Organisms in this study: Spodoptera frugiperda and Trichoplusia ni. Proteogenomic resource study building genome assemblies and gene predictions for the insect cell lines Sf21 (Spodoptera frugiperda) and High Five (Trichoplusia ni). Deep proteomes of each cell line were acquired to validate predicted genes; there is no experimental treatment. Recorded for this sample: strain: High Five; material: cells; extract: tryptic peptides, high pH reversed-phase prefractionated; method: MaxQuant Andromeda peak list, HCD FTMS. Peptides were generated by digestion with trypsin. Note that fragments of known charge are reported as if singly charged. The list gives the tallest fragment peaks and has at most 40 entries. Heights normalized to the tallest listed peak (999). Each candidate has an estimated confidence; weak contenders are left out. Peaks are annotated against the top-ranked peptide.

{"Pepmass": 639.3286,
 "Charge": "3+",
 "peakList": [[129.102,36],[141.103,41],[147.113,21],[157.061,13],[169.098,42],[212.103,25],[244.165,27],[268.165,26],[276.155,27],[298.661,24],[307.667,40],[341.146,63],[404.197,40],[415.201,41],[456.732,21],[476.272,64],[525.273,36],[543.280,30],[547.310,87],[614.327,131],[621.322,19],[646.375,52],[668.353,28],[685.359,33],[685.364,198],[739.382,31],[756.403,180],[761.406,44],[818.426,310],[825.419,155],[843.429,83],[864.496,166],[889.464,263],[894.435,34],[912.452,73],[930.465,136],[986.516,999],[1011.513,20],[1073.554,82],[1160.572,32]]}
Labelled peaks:
147.113 y(1)
276.155 y(2)
476.272 y(4)
547.310 y(5)
646.375 y(6)
761.406 y(7)
818.426 y(8)
889.464 y(9)
986.516 y(10)
1073.554 y(11)
1160.572 y(12)
614.327 b(6)
307.667 b(6)^2
685.364 b(7)
756.403 b(8)
843.429 b(9)
930.465 b(10)
129.102 y(1)-H2O
298.661 b(6)-H2O^2
739.382 b(8)-NH3
825.419 b(9)-H2O
912.452 b(10)-H2O
456.732 b(10)-H2O^2
141.103 PA-CO internal
169.098 PA internal
341.146 PAGD internal
Assignment: KAQQSAAASSPAGDVASLEK
Conf.: very strong, 99%
Modified residues: none; Calculated mass: 1914.9647 Da; Mass error: -0.4 ppm; Protein: Bifunctional glutamate/proline--tRNA ligase-like (LOC113506665, A0A7E5WYG7); Position in protein: 53-72; Species: Trichoplusia ni; Observed mass: 1914.964 Da; Stretches of unproven order: K1-A6, S17-L18